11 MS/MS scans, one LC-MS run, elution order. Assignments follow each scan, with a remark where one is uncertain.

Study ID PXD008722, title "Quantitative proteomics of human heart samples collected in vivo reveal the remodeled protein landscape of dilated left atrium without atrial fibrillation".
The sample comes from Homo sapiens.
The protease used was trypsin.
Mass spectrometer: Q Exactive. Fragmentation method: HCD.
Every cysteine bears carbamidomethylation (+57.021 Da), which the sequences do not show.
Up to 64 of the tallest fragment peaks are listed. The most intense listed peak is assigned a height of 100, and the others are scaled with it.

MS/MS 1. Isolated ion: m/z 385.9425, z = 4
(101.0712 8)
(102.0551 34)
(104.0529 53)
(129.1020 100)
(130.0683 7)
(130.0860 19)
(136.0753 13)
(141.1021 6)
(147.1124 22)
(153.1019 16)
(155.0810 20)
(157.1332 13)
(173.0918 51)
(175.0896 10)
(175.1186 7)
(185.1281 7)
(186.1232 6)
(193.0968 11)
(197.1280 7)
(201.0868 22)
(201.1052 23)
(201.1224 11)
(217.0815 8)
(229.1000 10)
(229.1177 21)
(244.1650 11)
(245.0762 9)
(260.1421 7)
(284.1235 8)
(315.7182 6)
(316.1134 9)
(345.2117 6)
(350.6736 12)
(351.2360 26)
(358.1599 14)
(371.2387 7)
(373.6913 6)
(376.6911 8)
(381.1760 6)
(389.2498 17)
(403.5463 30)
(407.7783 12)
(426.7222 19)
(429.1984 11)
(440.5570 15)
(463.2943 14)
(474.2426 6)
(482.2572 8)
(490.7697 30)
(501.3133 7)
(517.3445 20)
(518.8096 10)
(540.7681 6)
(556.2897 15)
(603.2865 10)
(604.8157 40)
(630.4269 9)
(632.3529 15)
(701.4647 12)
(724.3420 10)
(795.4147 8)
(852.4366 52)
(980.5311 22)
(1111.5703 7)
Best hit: MAEPMKGYMRPTK as its M+1 isotope, 99%
Marked peaks:
102.06 → Imm-E
104.05 → Imm-M
129.10 → y1-H2O
130.09 → y1-NH3
136.08 → Imm-Y
147.11 → y1
175.09 → a2
345.21 → y3
403.55 → y10+++
426.72 → y7++
482.26 → y8-NH3++
490.77 → y8++
501.31 → y4
556.29 → y9++
604.82 → y10++
632.35 → y5
795.41 → y6
852.44 → y7
980.53 → y8
1111.57 → y9

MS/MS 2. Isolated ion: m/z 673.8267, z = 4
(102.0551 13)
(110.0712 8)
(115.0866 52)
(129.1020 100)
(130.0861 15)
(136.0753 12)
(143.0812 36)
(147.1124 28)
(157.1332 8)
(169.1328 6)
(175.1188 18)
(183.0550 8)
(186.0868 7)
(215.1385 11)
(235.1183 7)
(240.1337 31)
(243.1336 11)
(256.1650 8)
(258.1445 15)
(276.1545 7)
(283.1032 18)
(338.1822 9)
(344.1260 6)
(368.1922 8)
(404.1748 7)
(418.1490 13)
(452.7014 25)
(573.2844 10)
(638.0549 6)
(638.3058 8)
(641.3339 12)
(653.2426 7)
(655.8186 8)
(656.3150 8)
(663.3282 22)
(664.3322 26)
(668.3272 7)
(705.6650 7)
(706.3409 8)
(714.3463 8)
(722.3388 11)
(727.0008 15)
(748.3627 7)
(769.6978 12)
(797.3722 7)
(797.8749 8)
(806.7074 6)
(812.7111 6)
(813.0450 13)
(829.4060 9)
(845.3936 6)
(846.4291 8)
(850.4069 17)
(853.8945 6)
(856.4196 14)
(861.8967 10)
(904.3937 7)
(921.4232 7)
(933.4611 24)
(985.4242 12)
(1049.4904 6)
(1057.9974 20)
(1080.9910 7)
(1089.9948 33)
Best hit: AALEKPMDLEEEKKQNDGEM(ox)LEK as its M+1 isotope, 99%
Marked peaks:
102.06 → Imm-E
115.09 → a2
129.10 → y1-H2O
130.09 → y1-NH3
143.08 → b2
147.11 → y1
256.17 → b3
258.14 → y2-H2O
276.15 → y2
344.13 → internal-PMD
638.05 → y21++++
638.31 → y21++++ isotope
655.82 → y22++++
668.33 → y11++
722.34 → y6
727.00 → y18+++
769.70 → y19+++
797.37 → y13++
797.87 → y13++ isotope
812.71 → y20+++
813.05 → y20+++ isotope
850.41 → y21+++
856.42 → b8
861.90 → y14++
1058.00 → y18-CH4SO++
1080.99 → y18-H2O++
1089.99 → y18++

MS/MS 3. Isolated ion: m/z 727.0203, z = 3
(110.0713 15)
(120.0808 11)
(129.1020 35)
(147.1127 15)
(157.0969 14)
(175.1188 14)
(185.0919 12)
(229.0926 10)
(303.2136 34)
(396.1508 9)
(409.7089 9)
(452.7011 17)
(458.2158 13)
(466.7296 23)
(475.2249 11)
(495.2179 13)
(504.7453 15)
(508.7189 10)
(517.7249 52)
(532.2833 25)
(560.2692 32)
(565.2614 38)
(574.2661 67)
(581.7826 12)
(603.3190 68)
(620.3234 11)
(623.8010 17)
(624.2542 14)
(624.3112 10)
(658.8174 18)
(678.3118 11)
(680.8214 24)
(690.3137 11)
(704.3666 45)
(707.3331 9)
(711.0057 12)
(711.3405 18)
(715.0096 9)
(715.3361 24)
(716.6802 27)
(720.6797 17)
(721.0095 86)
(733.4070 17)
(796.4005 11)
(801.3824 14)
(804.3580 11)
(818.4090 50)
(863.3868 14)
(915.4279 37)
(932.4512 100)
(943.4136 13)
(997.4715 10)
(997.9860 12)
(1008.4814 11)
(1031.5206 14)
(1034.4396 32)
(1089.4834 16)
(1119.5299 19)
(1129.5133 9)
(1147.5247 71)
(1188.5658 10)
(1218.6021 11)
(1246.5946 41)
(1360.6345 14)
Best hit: KQDQPTFDN(deam)SGNILSKEEK, 15%; or KQDQPTFDNSGN(deam)ILSKEEK, 15%; or KQ(deam)DQPTFDNSGNILSKEEK, 15%; or KQDQ(deam)PTFDNSGNILSKEEK, 10%
Marked peaks for the leading candidate:
120.08 → b2-H2O++
129.10 → y1-H2O
147.11 → y1
620.32 → y5
658.82 → y12-H2O++
721.01 → p-H2O+++
733.41 → y6
943.41 → b8-NH3
1008.48 → b18-NH3++

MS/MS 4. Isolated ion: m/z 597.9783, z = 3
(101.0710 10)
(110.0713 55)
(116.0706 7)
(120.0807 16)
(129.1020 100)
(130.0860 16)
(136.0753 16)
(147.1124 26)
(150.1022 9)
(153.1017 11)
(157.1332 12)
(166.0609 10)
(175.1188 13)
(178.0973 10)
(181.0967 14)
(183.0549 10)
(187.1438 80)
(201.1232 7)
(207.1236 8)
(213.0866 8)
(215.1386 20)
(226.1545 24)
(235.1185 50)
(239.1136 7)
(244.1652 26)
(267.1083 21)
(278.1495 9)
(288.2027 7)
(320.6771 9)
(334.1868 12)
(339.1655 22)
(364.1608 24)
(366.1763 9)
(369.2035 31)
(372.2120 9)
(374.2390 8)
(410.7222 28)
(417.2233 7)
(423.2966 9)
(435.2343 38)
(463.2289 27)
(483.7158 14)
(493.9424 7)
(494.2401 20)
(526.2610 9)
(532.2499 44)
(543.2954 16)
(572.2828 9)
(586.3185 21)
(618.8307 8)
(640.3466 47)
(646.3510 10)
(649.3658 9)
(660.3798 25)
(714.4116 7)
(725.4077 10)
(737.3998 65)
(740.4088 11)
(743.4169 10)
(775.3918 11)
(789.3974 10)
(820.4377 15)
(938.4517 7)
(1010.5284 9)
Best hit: TLPHVTPKT(ph)PPPMAPK, 99%
Marked peaks:
110.07 → Imm-H
129.10 → y1-H2O
130.09 → y1-NH3
147.11 → y1
187.14 → a2
215.14 → b2
226.15 → y2-H2O
244.17 → y2
320.68 → y6++
334.19 → internal-PHV
369.20 → y7++
410.72 → y8-H3PO4++
435.23 → internal-PHVT
494.24 → internal-PPPMA
543.30 → y5
572.28 → y10++
640.35 → y6
649.37 → b6
660.38 → internal-PHVTPK
737.40 → y7
740.41 → y14-H3PO4++
789.40 → y14++
820.44 → y8-H3PO4

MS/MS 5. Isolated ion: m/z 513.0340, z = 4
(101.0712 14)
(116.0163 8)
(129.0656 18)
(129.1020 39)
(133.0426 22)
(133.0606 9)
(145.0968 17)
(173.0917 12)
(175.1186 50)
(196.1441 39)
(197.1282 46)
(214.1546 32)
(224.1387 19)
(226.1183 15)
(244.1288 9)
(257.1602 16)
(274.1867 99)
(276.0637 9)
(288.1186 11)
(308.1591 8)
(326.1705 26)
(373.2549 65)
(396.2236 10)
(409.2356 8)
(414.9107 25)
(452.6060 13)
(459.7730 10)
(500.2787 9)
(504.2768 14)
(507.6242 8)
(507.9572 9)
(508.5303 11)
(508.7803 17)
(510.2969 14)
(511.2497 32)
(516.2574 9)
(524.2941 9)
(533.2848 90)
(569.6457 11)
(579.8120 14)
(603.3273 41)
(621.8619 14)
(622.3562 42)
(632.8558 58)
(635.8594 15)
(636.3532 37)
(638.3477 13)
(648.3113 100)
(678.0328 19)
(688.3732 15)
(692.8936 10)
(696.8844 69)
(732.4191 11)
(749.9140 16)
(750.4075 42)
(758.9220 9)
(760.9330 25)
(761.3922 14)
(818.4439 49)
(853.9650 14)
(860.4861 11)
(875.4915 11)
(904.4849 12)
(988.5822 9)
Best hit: QITADKQYK(me3)GIIDCVVR, 85%
Marked peaks:
101.07 → a1
133.04 → Imm-C(cam)
145.10 → internal-TA-CO
173.09 → internal-TA
175.12 → y1
214.15 → a2
224.14 → b2-H2O
244.13 → internal-DK
257.16 → y2-NH3
274.19 → y2
276.06 → internal-DC
288.12 → internal-TAD
326.17 → b3-NH3
373.25 → y3
396.22 → b4-H2O
507.62 → y12+++
507.96 → y12+++ isotope
508.53 → p-H2O++++
508.78 → p-NH3++++
511.25 → b5-H2O
516.26 → y4-NH3
533.28 → y4
569.65 → y14+++
579.81 → b10-NH3++
603.33 → y15+++
632.86 → y10++
635.86 → b11-H2O++
636.35 → b11-NH3++
648.31 → y5
688.37 → y11-NH3++
692.89 → b12-NH3++
696.88 → y11++
749.91 → b13-H2O++
750.41 → b13-NH3++
758.92 → b13++
760.93 → y12++
761.39 → y6
818.44 → y13++
853.97 → y14++
904.48 → y15++

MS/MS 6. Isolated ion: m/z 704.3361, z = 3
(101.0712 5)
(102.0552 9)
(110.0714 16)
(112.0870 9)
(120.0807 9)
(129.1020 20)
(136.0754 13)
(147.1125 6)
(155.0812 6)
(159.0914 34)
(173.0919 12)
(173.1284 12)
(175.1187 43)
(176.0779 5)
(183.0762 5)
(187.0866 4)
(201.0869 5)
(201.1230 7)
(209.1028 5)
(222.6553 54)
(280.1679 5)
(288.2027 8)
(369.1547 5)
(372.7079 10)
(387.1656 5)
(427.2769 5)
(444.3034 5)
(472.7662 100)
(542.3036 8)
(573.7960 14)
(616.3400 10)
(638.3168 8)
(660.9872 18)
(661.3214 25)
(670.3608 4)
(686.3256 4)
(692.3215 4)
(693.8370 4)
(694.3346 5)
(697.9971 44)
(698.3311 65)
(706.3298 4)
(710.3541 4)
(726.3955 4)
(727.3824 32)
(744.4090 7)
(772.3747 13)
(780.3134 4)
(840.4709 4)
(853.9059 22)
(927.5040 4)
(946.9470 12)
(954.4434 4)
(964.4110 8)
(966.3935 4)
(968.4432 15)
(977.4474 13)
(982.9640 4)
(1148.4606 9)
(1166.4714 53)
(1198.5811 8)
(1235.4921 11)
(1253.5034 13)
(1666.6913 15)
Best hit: EAWYREESDSLGQDLRR as its M+1 isotope, 99%
Marked peaks:
101.07 → Imm-Q
102.06 → a1
112.09 → Imm-R-NH3
136.08 → Imm-Y
159.09 → Imm-W
173.09 → a2
173.13 → internal-SL-CO
175.12 → y1
183.08 → b2-H2O
201.09 → b2
201.12 → internal-SL
222.66 → y3++
280.17 → y4++
369.15 → b3-H2O
372.71 → y6++
387.17 → b3
427.28 → y3-NH3
444.30 → y3
472.77 → y8++
542.30 → y4-NH3
573.80 → y10++
638.32 → y11++
660.99 → y16+++
661.32 → y16+++ isotope
670.36 → y5-NH3
693.84 → y12-H2O++
694.33 → y12-H2O++ isotope
698.00 → p-H2O+++
698.33 → p-NH3+++
706.33 → b5
726.40 → y6-H2O
727.38 → y6-NH3
744.41 → y6
772.37 → y13-NH3++
840.47 → y7-NH3
853.91 → y14-NH3++
927.50 → y8-NH3
946.95 → y15-NH3++
964.41 → b7
968.44 → b16++
1148.46 → b9-H2O
1166.47 → b9
1235.49 → b10-H2O
1253.50 → b10
1666.69 → b14

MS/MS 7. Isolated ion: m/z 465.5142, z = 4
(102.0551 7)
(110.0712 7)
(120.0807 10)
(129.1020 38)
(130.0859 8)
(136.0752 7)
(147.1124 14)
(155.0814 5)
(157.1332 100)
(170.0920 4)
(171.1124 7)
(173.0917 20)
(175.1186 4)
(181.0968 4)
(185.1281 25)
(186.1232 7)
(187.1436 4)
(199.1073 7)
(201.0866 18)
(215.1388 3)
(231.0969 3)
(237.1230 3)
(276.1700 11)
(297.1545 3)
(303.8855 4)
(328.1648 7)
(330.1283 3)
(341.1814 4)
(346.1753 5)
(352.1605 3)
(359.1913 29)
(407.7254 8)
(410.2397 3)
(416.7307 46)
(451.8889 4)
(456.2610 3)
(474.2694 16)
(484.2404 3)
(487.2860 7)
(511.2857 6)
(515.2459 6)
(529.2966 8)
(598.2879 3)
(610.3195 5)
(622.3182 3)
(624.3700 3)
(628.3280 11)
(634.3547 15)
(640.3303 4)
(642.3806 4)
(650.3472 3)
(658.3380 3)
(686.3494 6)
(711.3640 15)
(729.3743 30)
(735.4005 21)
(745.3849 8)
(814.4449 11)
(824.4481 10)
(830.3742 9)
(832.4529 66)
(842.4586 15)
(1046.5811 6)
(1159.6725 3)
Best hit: ALAEEGKITIPTFKPDK as its M+1 isotope, 99%
Marked peaks:
102.06 → Imm-E
120.08 → Imm-F
129.10 → y1-H2O
130.09 → y1-NH3
147.11 → y1
157.13 → a2
171.11 → internal-PT-CO
173.09 → internal-AE-CO
181.10 → internal-PT-H2O
185.13 → b2
186.12 → internal-GK
187.14 → internal-IT-CO
199.11 → internal-PT
201.09 → internal-AE
215.14 → internal-IT
276.17 → internal-FK
328.16 → internal-PTF-H2O
330.13 → internal-AEE
341.18 → y3-H2O
346.18 → internal-PTF
359.19 → y3
407.73 → y7-H2O++
416.73 → y7++
474.27 → internal-PTFK
487.29 → y4
634.35 → y5
686.35 → internal-PTFKPD
735.40 → y6
814.44 → y7-H2O
832.45 → y7
1046.58 → y9
1159.67 → y10

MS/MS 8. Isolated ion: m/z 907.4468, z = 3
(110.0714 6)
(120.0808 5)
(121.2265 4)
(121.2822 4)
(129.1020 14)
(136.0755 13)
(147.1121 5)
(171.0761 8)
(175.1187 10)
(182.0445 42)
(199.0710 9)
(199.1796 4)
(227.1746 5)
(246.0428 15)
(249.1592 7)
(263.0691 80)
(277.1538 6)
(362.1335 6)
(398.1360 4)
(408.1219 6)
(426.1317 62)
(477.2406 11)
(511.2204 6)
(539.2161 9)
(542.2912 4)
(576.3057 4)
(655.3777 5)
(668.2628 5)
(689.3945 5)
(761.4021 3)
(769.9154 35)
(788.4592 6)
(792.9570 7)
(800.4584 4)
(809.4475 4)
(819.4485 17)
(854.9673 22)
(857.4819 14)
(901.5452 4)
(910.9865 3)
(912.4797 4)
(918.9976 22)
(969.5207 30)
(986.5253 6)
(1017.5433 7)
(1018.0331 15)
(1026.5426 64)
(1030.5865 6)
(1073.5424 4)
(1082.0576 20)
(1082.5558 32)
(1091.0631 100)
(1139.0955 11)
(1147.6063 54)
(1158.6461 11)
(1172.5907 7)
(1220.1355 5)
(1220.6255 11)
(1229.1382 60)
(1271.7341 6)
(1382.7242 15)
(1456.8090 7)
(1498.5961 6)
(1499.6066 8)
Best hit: DM(ox)YLENTQAVRPLGEEGPQTLSVR as its M+1 isotope, 99%
Marked peaks:
136.08 → Imm-Y
175.12 → y1
199.07 → b2-CH4SO
249.16 → internal-YL-CO
263.07 → b2
277.15 → internal-YL
362.13 → b3-CH4SO
398.14 → a3
408.12 → b3-H2O
426.13 → b3
511.22 → a4
539.22 → b4
668.26 → b5
761.40 → y14-NH3++
769.92 → y14++
800.46 → y7
819.45 → y15++
854.97 → y16++
857.48 → y8
919.00 → y17++
969.52 → y18++
986.53 → y9
1017.54 → y19-H2O++
1018.03 → y19-NH3++
1026.54 → y19++
1082.06 → y20-H2O++
1082.56 → y20-NH3++
1091.06 → y20++
1139.10 → y21-NH3++
1147.61 → y21++
1172.59 → y11
1220.14 → y22-H2O++
1220.63 → y22-NH3++
1229.14 → y22++
1382.72 → y13

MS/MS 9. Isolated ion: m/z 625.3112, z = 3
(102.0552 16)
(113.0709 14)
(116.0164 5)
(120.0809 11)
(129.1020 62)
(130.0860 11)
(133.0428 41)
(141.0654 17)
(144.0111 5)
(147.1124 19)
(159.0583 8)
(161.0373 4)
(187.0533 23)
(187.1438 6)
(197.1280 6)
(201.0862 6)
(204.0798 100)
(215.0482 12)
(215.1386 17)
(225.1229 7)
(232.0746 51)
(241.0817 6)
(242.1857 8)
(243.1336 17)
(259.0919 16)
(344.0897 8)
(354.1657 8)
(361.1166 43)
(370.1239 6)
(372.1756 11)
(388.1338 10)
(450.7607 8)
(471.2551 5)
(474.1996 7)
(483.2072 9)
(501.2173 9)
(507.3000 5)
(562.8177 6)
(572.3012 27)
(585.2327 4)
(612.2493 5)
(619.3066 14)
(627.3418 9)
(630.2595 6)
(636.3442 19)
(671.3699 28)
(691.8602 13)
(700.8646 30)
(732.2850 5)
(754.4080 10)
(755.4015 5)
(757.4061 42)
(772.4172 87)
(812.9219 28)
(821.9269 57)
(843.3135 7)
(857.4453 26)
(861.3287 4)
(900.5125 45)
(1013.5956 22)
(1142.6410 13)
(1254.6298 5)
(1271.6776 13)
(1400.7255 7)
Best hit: CAELEEELKTVTNN(-nh3)LK, 35%; or CAELEEELKTVTN(-nh3)NLK, 35%
Marked peaks for the leading candidate:
102.06 → Imm-E
129.10 → y1-H2O
130.09 → y1-NH3
133.04 → a1
147.11 → y1
201.09 → internal-AE
204.08 → a2
215.14 → internal-EL-CO
225.12 → internal-EL-H2O
232.07 → b2
241.08 → internal-EE-H2O
242.19 → y2-H2O
243.13 → internal-EL
259.09 → internal-EE
354.17 → internal-ELE-H2O
361.12 → b3
370.12 → internal-EEE-H2O
372.18 → internal-ELE
388.13 → internal-EEE
450.76 → y8++
471.26 → y4
474.20 → b4
501.22 → internal-ELEE
507.30 → y9++
562.82 → y10-H2O++
572.30 → y5
585.23 → b5-H2O
619.31 → p-H2O+++
627.34 → y11-H2O++
636.34 → y11++
671.37 → y6
691.86 → y12-H2O++
700.86 → y12++
732.29 → b6
754.41 → y7-H2O
757.41 → y13++
772.42 → y7
812.92 → y14-H2O++
821.93 → y14++
843.31 → b7-H2O
857.45 → y15++
861.33 → b7
900.51 → y8
1013.60 → y9
1142.64 → y10
1271.68 → y11
1400.73 → y12

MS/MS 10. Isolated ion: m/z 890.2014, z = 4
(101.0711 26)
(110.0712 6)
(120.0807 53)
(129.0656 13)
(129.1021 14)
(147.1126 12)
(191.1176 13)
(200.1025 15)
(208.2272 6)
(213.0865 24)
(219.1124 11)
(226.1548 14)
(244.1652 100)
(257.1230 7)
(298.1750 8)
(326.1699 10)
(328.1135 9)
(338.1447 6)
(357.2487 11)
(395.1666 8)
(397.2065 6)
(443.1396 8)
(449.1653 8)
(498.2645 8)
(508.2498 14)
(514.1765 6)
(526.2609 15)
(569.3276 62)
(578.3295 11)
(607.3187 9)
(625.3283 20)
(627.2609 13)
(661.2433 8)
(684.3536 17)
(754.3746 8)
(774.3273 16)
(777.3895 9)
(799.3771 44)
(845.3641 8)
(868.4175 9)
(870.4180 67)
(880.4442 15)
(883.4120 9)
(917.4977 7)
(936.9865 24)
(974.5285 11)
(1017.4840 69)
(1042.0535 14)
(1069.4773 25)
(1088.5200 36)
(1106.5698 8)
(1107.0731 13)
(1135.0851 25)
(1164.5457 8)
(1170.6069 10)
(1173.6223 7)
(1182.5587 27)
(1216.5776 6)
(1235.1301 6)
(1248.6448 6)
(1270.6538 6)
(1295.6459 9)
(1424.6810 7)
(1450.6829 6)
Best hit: SGPGGGLVEEGELIEVVHLPLEGAQAFADDPDIPK as its M+2 isotope, 99%
Marked peaks:
101.07 → Imm-Q
110.07 → Imm-H
120.08 → Imm-F
129.07 → internal-GA
129.10 → y1-H2O
147.11 → y1
191.12 → internal-AF-CO
200.10 → internal-AQ
213.09 → internal-DP
219.11 → internal-AF
226.15 → y2-H2O
244.17 → y2
257.12 → internal-GAQ
326.17 → internal-PDI
328.11 → internal-DDP
338.14 → b5-H2O
357.25 → y3
395.17 → b6-H2O
397.21 → internal-PLEG
443.14 → internal-DDPD
449.17 → internal-FADD
498.26 → a7
508.25 → b7-H2O
526.26 → b7
569.33 → y5
607.32 → b8-H2O
625.33 → b8
684.35 → y6
754.37 → b9
799.38 → y7
870.42 → y8
880.44 → b18++
883.41 → b10
936.99 → b19++
1017.48 → y9
1042.05 → b21++
1069.48 → b12
1088.52 → y10
1106.57 → b22++
1107.07 → b22++ isotope
1135.09 → b23++
1164.55 → b13-H2O
1170.61 → b24++
1182.56 → b13
1216.58 → y11
1295.65 → b14
1424.68 → b15

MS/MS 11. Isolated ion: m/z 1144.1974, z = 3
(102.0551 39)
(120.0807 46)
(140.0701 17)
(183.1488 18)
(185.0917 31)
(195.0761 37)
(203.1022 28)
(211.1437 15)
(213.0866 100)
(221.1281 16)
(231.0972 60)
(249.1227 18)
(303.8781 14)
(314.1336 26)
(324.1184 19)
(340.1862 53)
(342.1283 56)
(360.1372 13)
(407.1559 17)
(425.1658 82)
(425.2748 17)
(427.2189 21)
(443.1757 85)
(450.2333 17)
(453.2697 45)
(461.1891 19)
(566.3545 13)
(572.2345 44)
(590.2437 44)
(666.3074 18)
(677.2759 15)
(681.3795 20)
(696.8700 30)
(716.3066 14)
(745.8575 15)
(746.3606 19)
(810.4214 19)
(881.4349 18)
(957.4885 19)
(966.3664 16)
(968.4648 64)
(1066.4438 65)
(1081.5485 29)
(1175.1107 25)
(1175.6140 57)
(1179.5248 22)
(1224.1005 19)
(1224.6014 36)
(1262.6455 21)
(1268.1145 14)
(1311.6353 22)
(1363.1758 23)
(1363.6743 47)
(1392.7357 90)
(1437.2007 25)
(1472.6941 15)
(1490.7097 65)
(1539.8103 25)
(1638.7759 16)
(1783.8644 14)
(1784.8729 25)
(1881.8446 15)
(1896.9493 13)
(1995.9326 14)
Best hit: ETETFSDSSPIEIIDEFPTLISSKTDS(ph)FSK, 85%
Marked peaks:
102.06 → a1
120.08 → Imm-F
183.15 → internal-PI-CO
185.09 → internal-SP
203.10 → a2
211.14 → internal-PI
213.09 → b2-H2O
221.13 → internal-TF-CO
231.10 → b2
249.12 → internal-TF
340.19 → internal-PIE
342.13 → b3-H2O
360.14 → b3
425.27 → internal-PTLI
427.22 → internal-SPIE
443.18 → b4-H2O
450.23 → y4-H3PO4
453.27 → internal-PIEI
461.19 → b4
566.35 → internal-PIEII
590.24 → b5-H2O
666.31 → y6-H3PO4
677.28 → b6-H2O
681.38 → internal-PIEIID
696.87 → y13-H3PO4++
745.86 → y13++
746.36 → y13++ isotope
881.43 → y8-H3PO4
966.37 → b9-H2O
968.46 → y9-H3PO4
1066.44 → y9
1081.55 → y10-H3PO4
1175.11 → y21-H3PO4++
1175.61 → y21-H3PO4++ isotope
1179.52 → y10
1224.10 → y21++
1224.60 → y21++ isotope
1363.18 → y25-H3PO4++
1363.67 → y25-H3PO4++ isotope
1392.74 → y13-H3PO4
1472.69 → y13-H2O
1490.71 → y13
1539.81 → y14-H3PO4
1783.86 → y16-H3PO4
1784.87 → y16-H3PO4 isotope
1881.84 → y16
1896.95 → y17-H3PO4